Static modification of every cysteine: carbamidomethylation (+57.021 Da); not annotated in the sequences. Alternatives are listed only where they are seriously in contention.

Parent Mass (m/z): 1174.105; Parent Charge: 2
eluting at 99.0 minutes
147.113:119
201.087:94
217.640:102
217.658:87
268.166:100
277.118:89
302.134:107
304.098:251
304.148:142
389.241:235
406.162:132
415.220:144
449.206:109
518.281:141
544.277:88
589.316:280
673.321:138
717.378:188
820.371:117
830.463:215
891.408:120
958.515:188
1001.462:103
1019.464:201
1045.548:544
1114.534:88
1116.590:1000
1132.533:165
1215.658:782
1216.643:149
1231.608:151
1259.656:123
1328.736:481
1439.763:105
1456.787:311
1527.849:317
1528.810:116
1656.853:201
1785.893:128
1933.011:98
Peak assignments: 147.113 y1, 201.087 int(AE), 268.166 b3-H2O, 277.118 int(EF), 302.134 int(TAE), 389.241 y3, 406.162 int(EFE), 415.220 b4, 518.281 y4, 544.277 b5-H2O, 589.316 y5, 673.321 b6-H2O, 717.378 y6, 820.371 b7, 830.463 y7, 891.408 b8, 958.515 y8, 1001.462 b9-H2O, 1019.464 b9, 1045.548 y9, 1114.534 b10-H2O, 1116.590 y10, 1132.533 b10, 1215.658 y11, 1231.608 b11, 1328.736 y12, 1439.763 y13-NH3, 1456.787 y13, 1527.849 y14, 1656.853 y15, 1785.893 y16, 1933.011 y17
Candidate sequences:
  LTAEFEEAQLVASQLQAELEK 99%
Formula: C103H167N25O37; Calculated monoisotopic mass: 2346.1955 Da; Intensity explained: 87%; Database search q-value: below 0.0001; Protein: Ribosome binding protein 1 (RRBP1, F1MDC1); Species: Bos taurus; Neutral mass: 2346.195 Da

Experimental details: The analysed material came from Bos taurus. The sample: material: anterior pituitary; time: 21 weeks of age. The peptides come from proteins digested with trypsin. Measured on Q Exactive HF (HCD).